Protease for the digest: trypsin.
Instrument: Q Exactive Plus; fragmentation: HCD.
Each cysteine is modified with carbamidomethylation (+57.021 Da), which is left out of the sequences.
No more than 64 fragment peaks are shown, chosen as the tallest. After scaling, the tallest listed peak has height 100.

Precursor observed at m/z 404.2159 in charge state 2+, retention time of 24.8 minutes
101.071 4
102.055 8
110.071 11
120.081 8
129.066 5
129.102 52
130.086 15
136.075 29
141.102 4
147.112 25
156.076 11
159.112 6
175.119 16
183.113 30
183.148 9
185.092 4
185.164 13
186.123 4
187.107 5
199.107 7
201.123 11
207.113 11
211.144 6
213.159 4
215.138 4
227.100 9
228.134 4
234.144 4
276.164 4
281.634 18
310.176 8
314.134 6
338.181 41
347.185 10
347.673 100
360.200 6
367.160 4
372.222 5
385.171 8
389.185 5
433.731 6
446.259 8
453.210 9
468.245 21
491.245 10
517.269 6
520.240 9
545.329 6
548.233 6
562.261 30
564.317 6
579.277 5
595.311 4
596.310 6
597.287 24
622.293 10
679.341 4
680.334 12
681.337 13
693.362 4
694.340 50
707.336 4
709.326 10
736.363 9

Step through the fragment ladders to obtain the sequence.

The neutral mass calculated from the precursor m/z 404.2159 and charge 2+ is 806.417 Da.

y series, read from the C-terminus, starting from water plus a proton (19.018):
y1 147.112: +128.094 = K
y2 310.176: +163.064 = Y
y4 468.245: +158.069 = possibly A + S, or G + T
y5 597.287: +129.042 = E
y6 694.340: +97.053 = P
What is left from the last y ion to MH+: 113.08 = L/I

Combined: LPE<158.069>YK. These steps give only the mass of each gap. Each L may be isoleucine.

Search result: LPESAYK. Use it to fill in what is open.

158.069 Da is SA, whose residues add up to 158.069.
Its calculated mass is 806.417 Da, and the precursor gives 806.417.

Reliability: firm, 98%
Interpreted peaks: imm. E 102.055, y1-H2O 129.102, y1-NH3 130.086, imm. Y 136.075, y1 147.112, a2 183.148, b2 211.144, y2 310.176, int. PES 314.134, y6²⁺ 347.673, int. PESA 385.171, y4 468.245, int. PESAY 548.233, y5-H2O 579.277, y5 597.287, y6 694.340